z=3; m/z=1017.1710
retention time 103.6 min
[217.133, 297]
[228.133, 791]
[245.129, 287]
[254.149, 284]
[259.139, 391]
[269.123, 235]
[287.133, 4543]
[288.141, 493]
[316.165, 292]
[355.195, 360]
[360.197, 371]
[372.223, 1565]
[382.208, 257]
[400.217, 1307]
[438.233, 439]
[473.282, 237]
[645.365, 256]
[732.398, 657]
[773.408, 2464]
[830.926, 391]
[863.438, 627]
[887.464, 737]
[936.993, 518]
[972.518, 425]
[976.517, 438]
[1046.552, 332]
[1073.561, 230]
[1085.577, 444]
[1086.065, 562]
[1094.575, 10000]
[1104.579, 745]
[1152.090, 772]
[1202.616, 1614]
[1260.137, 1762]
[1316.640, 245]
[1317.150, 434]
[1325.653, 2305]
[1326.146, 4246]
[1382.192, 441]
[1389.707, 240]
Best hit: TANIMDTDPFAVLDREGVGALMSTAIAGGR 0.99
Modified residues: none | Chemical formula: C129H213N37O44S2 | Explained intensity: 94% | Bonds covered: 19 of 29 | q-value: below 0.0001 | Protein: Pyruvate, phosphate dikinase (ppdK, A0A0K2GF53) | Residues: 816-845 | Residues whose order the peaks leave open: T1-N3, P9-F10, E16-V18, G19-A20, T24-A25, A27-R30
Peak labels: 360.197 (y_4), 473.282 (y_5), 645.365 (y_7), 732.398 (y_8), 863.438 (y_9), 976.517 (y_10), 1104.579 (y_12), 1389.707 (y_15), 773.408 (y_16++), 830.926 (y_17++), 887.464 (y_18++), 936.993 (y_19++), 972.518 (y_20++), 1094.575 (y_22++), 1152.090 (y_23++), 1202.616 (y_24++), 1260.137 (y_25++), 1325.653 (y_26++), 1382.192 (y_27++), 287.133 (b_3), 400.217 (b_4), 1085.577 (y_22-H2O++), 1086.065 (y_22-NH3++), 1316.640 (y_26-H2O++), 269.123 (b_3-H2O), 382.208 (b_4-H2O), 259.139 (a_3), 372.223 (a_4), 228.133 (internal-NI), 245.129 (internal-IM), 316.165 (internal-PFA), 1317.150 (y_26-H2O++ isotope), 1326.146 (y_26++ isotope)

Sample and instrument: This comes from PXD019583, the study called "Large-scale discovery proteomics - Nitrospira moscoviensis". Species sampled: Nitrospira moscoviensis. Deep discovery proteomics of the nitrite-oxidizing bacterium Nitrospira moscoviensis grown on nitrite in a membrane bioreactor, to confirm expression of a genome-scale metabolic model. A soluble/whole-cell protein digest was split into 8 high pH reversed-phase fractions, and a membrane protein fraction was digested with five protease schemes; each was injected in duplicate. Conditions of this sample: run type: fraction series; strain: M-1; genome: NZ_CP011801.1; material: cells; medium: NOB mineral salts medium with nitrite; setting: membrane bioreactor, steady state; extract: soluble protein fraction, high pH reversed-phase fractionated; fraction: high pH fraction 8. The protein sample was treated with trypsin for digestion. The experiment used Q Exactive as its mass spectrometer.